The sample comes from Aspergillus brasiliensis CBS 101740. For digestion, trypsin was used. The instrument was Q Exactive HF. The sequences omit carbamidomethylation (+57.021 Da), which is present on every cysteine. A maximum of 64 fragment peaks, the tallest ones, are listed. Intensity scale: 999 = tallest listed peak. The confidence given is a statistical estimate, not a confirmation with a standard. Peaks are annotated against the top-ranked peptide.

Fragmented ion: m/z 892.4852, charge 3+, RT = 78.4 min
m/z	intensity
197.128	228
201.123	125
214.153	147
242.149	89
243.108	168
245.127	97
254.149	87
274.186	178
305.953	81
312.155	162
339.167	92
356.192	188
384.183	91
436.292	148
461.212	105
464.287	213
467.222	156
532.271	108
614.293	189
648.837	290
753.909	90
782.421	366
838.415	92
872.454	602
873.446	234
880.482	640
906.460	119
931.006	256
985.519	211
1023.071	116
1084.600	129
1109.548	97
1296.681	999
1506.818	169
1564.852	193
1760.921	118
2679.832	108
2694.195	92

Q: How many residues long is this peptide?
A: Residues: 24.

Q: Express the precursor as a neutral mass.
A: The neutral mass is 2674.434 Da, from (m/z − 1.00728) × 3.

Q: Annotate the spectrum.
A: {"274.186": "y2 +VR", "532.271": "y4 +EE", "872.454": "y7 +PKD", "985.519": "y8 +L", "1084.600": "y9 +V", "1296.681": "y11 +PD", "648.837": "y11^2+", "1506.818": "y13 +PL", "753.909": "y13^2+", "782.421": "y14^2+ +G", "880.482": "y16^2+ +PV", "931.006": "y17^2+ +T", "1023.071": "y19^2+ +AI", "242.149": "b2 +QI", "356.192": "b3 +N", "339.167": "b3-17", "467.222": "b4-17", "614.293": "b5-17", "214.153": "a2", "197.128": "internal PV", "243.108": "internal NQ", "254.149": "internal PVG", "312.155": "internal PDV", "461.212": "internal NQFA", "464.287": "internal PVGPL"}

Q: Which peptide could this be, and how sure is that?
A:
1) QINQFAITPVGPLPDVLPKDEEVR: high, 99%

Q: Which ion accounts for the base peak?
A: The ion y11 accounts for m/z 1296.681: the last 11 residues (PDVLPKDEEVR), charge 1+.

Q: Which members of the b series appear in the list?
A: b2 and b3.